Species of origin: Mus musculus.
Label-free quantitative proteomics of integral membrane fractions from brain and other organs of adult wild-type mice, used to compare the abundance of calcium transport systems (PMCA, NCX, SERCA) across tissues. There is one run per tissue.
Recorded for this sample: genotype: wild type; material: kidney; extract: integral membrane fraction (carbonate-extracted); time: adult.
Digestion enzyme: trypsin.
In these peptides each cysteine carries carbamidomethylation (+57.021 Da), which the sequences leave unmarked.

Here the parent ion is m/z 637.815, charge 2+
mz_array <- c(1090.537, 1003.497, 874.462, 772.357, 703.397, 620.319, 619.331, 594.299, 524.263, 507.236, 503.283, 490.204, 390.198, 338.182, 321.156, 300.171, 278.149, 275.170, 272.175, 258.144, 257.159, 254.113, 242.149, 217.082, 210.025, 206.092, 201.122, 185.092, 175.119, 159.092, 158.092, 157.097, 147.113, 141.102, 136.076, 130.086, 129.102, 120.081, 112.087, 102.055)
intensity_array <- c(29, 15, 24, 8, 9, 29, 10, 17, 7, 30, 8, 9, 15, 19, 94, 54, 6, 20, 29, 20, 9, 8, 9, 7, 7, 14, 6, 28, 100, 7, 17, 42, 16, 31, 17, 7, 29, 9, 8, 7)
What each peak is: {"147.113": "y(1)", "275.170": "y(2)", "390.198": "y(3)", "503.283": "y(4)", "703.397": "y(6)", "874.462": "y(8)", "1003.497": "y(9)", "1090.537": "y(10)", "594.299": "y(11)++", "185.092": "b(2)", "129.102": "y(1)-H2O", "130.086": "y(1)-NH3", "257.159": "y(2)-H2O", "258.144": "y(2)-NH3", "254.113": "b(3)-H2O", "157.097": "a(2)", "102.055": "imm E"}
Peptide: SPSEGNSLLDQK
Conf.: 99%
Modifications: none
Chemical formula: C52H87N15O22
Monoisotopic mass: 1273.6150 Da
Explained intensity: 36%
Bonds covered: 9 of 11
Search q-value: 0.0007
From protein: Cingulin-like protein 1 (Cgnl1, Q6AW69)
Residues: 601-612
Organism: Mus musculus
Measured neutral mass: 1273.615 Da